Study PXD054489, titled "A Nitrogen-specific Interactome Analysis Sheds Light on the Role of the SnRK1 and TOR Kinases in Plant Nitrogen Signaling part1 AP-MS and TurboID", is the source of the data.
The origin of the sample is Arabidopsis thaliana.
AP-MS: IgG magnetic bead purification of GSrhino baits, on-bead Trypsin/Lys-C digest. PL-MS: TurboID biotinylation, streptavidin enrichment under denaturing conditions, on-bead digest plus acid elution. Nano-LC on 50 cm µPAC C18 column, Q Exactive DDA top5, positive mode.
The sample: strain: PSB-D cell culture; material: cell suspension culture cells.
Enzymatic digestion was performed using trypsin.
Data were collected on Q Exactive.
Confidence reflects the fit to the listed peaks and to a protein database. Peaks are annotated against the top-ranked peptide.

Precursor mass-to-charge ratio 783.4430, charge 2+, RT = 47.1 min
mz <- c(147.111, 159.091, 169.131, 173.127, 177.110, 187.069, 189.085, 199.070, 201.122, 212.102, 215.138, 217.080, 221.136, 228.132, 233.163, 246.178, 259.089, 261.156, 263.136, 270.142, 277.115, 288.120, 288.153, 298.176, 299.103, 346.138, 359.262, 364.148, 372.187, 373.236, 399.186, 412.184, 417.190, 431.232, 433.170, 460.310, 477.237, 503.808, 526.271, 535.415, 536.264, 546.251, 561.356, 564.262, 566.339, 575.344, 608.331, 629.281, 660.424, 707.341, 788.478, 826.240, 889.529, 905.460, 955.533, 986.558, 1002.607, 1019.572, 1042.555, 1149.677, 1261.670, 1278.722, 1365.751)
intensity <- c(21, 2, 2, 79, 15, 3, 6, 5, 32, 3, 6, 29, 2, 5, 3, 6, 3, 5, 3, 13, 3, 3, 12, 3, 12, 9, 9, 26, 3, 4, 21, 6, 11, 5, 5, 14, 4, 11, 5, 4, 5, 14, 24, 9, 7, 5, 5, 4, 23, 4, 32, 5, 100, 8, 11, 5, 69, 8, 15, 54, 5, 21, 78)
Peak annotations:
- y1, 147.11
- a2, 173.13
- int. SE-CO, 189.09
- int. SE-H2O, 199.07
- b2, 201.12
- int. LT, 215.14
- int. SE, 217.08
- int. QV, 228.13
- int. FL-CO, 233.16
- y2, 246.18
- int. FL, 261.16
- b3-H2O, 270.14
- int. EF, 277.12
- b3, 288.15
- int. SEF-H2O, 346.14
- y3, 359.26
- int. SEF, 364.15
- b4-H2O, 399.19
- b4, 417.19
- y4, 460.31
- a5, 536.26
- b5-H2O, 546.25
- y5, 561.36
- b5, 564.26
- y10-H2O²⁺, 566.34
- y10²⁺, 575.34
- y6, 660.42
- y7, 788.48
- y8, 889.53
- y9, 1002.61
- y10, 1149.68
- y11, 1278.72
- y12, 1365.75
Ranking:
#1 SISEFLTQVTTLVK: 99%
Mods: none
Monoisotopic mass: 1564.8712 Da
Precursor error: +0.1 ppm
Share of listed intensity explained: 82%
Bond coverage: 12 of 13
Neutral mass: 1564.871 Da